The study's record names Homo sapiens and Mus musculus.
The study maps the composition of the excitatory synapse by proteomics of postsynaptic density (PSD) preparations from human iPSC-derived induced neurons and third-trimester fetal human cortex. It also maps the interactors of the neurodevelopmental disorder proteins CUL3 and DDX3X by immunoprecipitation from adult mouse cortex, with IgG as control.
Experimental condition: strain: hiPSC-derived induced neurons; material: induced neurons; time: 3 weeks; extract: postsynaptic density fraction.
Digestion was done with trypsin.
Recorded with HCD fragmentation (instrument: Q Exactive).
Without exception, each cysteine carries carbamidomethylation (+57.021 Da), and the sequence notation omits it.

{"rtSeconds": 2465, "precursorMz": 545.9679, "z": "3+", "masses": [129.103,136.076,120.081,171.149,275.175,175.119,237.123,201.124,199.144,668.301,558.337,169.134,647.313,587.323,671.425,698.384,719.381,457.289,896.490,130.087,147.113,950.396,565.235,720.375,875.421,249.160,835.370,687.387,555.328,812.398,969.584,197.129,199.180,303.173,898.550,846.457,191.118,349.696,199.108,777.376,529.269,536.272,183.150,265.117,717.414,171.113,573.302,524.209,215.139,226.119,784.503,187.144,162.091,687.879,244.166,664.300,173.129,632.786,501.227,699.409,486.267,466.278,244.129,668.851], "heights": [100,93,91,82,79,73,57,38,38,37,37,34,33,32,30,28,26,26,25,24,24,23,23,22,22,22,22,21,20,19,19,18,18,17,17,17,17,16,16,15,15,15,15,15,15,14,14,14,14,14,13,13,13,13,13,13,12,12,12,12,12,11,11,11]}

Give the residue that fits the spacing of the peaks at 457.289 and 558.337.
They sit 101.048 apart, and that matches threonine (T) (residue mass 101.048).

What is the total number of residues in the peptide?
15 residues in total.

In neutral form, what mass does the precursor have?
The calculation (m/z − 1.00728) × 3 returns 1634.882 Da.

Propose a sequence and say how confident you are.
VVTYGM(ox)ANLLTGPKR (99%)

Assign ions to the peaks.
m/z 136.076: immonium Y
m/z 171.149: a2
m/z 175.119: y1
m/z 199.144: b2
m/z 558.337: y5
m/z 587.323: y11++
m/z 671.425: y6
m/z 719.381: y13++
m/z 457.289: y4
m/z 835.370: b8-NH3
m/z 555.328: y11-CH4SO++
m/z 969.584: y9
m/z 898.550: y8
m/z 784.503: y7
m/z 668.851: y12++